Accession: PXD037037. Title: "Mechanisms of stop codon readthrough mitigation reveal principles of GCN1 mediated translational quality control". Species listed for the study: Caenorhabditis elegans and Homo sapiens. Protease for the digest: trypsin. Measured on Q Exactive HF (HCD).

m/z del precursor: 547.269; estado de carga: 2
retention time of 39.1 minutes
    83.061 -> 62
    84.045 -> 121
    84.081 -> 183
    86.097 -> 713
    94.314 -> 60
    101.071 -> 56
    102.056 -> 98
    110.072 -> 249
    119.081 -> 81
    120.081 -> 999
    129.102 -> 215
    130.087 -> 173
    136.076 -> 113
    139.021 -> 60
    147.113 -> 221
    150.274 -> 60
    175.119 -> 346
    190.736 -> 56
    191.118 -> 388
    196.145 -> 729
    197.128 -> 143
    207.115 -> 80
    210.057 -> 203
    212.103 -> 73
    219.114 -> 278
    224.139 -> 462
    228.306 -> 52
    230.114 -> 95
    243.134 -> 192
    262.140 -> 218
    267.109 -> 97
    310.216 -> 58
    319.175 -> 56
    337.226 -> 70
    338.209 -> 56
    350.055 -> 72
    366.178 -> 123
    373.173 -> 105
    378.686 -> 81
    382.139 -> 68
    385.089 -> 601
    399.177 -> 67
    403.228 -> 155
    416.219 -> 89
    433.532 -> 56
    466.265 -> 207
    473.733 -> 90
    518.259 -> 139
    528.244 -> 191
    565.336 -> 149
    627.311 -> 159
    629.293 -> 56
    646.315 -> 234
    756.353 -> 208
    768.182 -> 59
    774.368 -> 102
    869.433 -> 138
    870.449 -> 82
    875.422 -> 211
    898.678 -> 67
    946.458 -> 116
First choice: FATQQDIDR
Est. probability: 0.99
Mods: none
Calculated monoisotopic mass: 1092.5200 Da
Bonds covered: 7 of 8
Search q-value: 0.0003
From protein: Neuroglian (sax-7, Q53U87)
Location: 328-336
Observed mass: 1092.523 Da
Order taken from the database: I7-D8
Matched peaks: Imm-F 120.081; Imm-L/I 86.097; a2 191.118; y1 175.119; b2 219.114; y5 646.315; y7 875.422; y3 403.228; y4 518.259; Imm-Q-NH3 84.045; y8 946.458; y6 774.368; y8++ 473.733; y6-H2O++ 378.686; y5-NH3 629.293; Imm-Q 101.071